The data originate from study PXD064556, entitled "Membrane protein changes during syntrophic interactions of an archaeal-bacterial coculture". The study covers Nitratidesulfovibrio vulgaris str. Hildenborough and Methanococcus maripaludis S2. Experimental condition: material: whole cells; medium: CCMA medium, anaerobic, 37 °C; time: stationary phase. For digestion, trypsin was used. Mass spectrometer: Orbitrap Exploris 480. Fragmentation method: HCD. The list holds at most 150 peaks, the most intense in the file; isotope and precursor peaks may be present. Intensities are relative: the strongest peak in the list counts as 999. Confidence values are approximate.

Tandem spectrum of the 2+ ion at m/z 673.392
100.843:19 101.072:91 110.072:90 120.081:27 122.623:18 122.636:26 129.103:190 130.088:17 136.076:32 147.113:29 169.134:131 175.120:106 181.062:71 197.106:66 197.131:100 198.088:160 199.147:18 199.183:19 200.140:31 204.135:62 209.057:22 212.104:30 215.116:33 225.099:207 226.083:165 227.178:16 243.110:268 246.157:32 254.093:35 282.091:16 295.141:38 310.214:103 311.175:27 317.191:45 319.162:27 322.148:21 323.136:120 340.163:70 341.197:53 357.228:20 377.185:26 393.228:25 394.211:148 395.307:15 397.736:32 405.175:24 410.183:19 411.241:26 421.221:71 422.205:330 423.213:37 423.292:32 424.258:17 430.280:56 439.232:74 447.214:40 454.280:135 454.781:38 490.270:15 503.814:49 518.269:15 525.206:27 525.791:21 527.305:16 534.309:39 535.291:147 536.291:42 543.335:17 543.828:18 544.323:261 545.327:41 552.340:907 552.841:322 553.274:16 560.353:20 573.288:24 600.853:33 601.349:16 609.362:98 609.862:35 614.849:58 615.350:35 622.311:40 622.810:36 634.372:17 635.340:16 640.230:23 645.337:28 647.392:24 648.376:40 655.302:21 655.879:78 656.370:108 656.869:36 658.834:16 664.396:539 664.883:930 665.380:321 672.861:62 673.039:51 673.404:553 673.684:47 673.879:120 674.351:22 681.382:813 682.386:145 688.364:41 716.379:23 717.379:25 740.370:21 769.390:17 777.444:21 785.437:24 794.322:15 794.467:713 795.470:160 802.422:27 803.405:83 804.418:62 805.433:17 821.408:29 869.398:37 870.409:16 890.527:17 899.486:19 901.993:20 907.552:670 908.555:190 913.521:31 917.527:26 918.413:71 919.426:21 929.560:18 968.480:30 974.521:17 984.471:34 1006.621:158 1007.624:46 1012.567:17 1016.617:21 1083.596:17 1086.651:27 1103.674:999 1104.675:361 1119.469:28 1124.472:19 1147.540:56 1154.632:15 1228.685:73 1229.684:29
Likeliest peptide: QNPVLLHNLAAR
P(correct): 0.99
Alternatives: none
Modifications: none
Calculated mass: 1344.7626 Da
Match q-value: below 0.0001
Precursor neutral mass: 1344.769 Da
Peaks accounted for: {"101.072": "a1", "110.072": "Imm-H", "169.134": "int(PV-CO)", "175.120": "y1", "197.131": "int(PV)", "199.183": "int(LL-CO)", "212.104": "int(NP)", "215.116": "a2", "225.099": "b2-H2O", "226.083": "b2-NH3", "227.178": "int(LL)", "243.110": "b2", "246.157": "y2", "310.214": "int(PVL)", "311.175": "int(NPV)", "317.191": "y3", "323.136": "b3-NH3", "340.163": "b3", "341.197": "y6 2+", "397.736": "y7 2+", "421.221": "b4-H2O", "422.205": "b4-NH3", "423.213": "b4-NH3 isotope", "424.258": "int(NPVL)", "430.280": "y4", "439.232": "b4", "454.280": "y8 2+", "454.781": "y8 2+ isotope", "503.814": "y9 2+", "534.309": "b5-H2O", "535.291": "b5-NH3", "536.291": "b5-NH3 isotope", "543.828": "y10-NH3 2+", "544.323": "y5", "545.327": "y5 isotope", "552.340": "y10 2+", "552.841": "y10 2+ isotope", "600.853": "y11-NH3 2+", "601.349": "y11-NH3 2+ isotope", "609.362": "y11 2+", "609.862": "y11 2+ isotope", "647.392": "b6-H2O", "648.376": "b6-NH3", "664.883": "p-NH3 2+", "665.380": "p-NH3 2+ isotope", "681.382": "y6", "682.386": "y6 isotope", "777.444": "y7-NH3", "785.437": "b7-NH3", "794.467": "y7", "795.470": "y7 isotope", "890.527": "y8-NH3", "907.552": "y8", "908.555": "y8 isotope", "1006.621": "y9", "1007.624": "y9 isotope", "1012.567": "b9-NH3", "1083.596": "b10-NH3", "1086.651": "y10-NH3", "1103.674": "y10", "1104.675": "y10 isotope", "1154.632": "b11-NH3"}